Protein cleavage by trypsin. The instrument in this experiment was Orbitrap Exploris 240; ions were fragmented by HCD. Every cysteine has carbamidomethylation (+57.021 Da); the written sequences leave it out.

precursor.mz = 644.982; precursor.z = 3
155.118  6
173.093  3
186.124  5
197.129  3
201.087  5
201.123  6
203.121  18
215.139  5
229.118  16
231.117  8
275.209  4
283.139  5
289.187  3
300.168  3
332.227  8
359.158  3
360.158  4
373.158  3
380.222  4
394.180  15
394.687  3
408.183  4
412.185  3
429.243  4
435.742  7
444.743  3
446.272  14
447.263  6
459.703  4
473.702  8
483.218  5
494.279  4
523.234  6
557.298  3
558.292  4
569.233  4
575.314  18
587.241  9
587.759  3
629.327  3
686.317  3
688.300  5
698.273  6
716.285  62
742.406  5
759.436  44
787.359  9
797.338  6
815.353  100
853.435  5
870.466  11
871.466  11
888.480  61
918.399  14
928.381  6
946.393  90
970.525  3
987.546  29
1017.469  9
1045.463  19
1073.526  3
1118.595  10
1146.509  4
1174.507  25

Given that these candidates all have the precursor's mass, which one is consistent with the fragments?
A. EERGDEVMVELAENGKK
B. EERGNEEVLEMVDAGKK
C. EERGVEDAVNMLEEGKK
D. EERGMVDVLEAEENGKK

EERGDEVMVELAENGKK, candidate A. Matching b and y ions: 21 for A, 2 for B, 5 for C and 4 for D.

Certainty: near certain
What each peak is: 815.353: b7, 946.393: b8, 716.285: b6, 888.480: y8, 759.436: y7, 987.546: y9, 1174.507: b10, 1045.463: b9, 203.121: int VM-CO, 575.314: y5, 229.118: int EV, 918.399: a8, 446.272: y4, 871.466: y8-H2O 13C, 870.466: y8-H2O, 1118.595: y10, 587.241: b5, 787.359: a7, 1017.469: a9, 231.117: int VM, 332.227: y3, 473.702: b8²⁺, 435.742: y8-H2O²⁺, 928.381: b8-H2O, 201.123: int EV-CO, 797.338: b7-H2O, 698.273: b6-H2O, 523.234: b9²⁺, 186.124: int GK, 742.406: y7-NH3, 201.087: int AE, 569.233: b5-H2O, 408.183: b7²⁺, 380.222: y7²⁺, 558.292: y5-NH3, 1146.509: a10, 360.158: int EVM, 429.243: y4-NH3, 275.209: y2, 494.279: y9²⁺, 629.327: y6-NH3, 300.168: int NGK, 444.743: y8²⁺, 970.525: y9-NH3, 557.298: y5-H2O, 587.759: b10²⁺, 173.093: int AE-CO